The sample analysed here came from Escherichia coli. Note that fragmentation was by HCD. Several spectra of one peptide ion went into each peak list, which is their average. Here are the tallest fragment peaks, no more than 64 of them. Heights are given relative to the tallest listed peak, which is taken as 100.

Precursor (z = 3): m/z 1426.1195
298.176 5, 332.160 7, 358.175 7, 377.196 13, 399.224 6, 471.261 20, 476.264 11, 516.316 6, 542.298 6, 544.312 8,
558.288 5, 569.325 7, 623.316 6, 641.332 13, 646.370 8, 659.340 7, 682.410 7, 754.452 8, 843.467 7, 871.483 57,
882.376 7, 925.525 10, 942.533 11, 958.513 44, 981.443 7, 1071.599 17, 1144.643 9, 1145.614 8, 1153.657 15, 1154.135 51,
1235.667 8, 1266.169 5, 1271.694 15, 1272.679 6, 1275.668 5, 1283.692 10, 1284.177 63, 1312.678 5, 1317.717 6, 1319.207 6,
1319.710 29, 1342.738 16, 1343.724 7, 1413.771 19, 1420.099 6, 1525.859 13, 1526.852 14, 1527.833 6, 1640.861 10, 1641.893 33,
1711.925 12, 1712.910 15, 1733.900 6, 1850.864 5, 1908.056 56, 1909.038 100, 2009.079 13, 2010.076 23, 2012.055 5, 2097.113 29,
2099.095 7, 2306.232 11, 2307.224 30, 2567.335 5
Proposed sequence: IVELNIKDN(deam)QLVNAGDLLLTIDKTPFQIAELNAQAQLAK
Probability correct: 35%
Could also be: IVELNIKDNQLVN(deam)AGDLLLTIDKTPFQIAELNAQAQLAK (confidence 20%)
Fragment ions for the leading candidate:
- b5, 569.325
- b11²⁺, 641.332
- b6, 682.410
- y8, 843.467
- b8, 925.525
- y24-NH3²⁺, 1319.207
- precursor-H2O³⁺, 1420.099
- y14-H2O, 1526.852
- y14-NH3, 1527.833
- y15, 1641.893
- y32²⁺, 1733.900
- y19, 2099.095